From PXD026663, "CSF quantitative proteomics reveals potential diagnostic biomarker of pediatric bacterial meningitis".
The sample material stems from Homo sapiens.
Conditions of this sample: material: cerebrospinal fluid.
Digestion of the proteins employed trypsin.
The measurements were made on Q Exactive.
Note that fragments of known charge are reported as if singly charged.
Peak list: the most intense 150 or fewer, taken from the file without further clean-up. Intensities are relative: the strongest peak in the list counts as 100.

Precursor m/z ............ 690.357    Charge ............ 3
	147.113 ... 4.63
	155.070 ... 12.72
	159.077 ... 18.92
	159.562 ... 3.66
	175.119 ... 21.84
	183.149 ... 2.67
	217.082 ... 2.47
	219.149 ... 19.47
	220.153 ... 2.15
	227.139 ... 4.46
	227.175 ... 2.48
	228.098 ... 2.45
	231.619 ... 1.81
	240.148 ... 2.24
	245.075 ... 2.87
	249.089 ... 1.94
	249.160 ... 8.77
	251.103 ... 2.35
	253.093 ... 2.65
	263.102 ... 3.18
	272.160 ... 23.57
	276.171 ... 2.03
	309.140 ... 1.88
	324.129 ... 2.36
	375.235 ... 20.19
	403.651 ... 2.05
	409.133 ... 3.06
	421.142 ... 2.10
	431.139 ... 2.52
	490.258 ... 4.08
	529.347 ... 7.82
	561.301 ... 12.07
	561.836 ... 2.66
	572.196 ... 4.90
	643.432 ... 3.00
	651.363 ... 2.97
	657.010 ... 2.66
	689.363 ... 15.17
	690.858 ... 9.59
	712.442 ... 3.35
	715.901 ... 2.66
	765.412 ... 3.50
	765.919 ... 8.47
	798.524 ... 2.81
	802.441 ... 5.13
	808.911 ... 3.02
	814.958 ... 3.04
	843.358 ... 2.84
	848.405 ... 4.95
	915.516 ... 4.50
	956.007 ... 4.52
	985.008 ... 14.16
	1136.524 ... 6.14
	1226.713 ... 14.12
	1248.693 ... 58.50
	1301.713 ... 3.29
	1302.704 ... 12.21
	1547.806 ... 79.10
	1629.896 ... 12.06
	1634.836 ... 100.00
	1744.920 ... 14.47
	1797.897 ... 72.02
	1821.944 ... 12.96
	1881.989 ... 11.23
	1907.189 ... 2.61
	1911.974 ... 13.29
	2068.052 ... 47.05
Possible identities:
1) SALYSPSDPLTLLQADTVR, carrying a sodium ion in place of a proton (+21.982 Da) at an undetermined site: strong, 90%
Assignments: 159.08 = b2, 175.12 = y1, 217.08 = int(DT), 227.18 = int(LL), 251.10 = int(YS), 272.16 = b3, 375.24 = y3, 409.13 = int(SPSD(na)), 490.26 = y4, 561.30 = y5, 765.41 = y14-18(2+), 802.44 = y7, 808.91 = y15-18(2+), 843.36 = b8, 915.52 = y8, 956.01 = y17(2+), 1136.52 = b11-18, 1226.71 = y11, 1547.81 = y14, 1634.84 = y15, 1797.90 = y16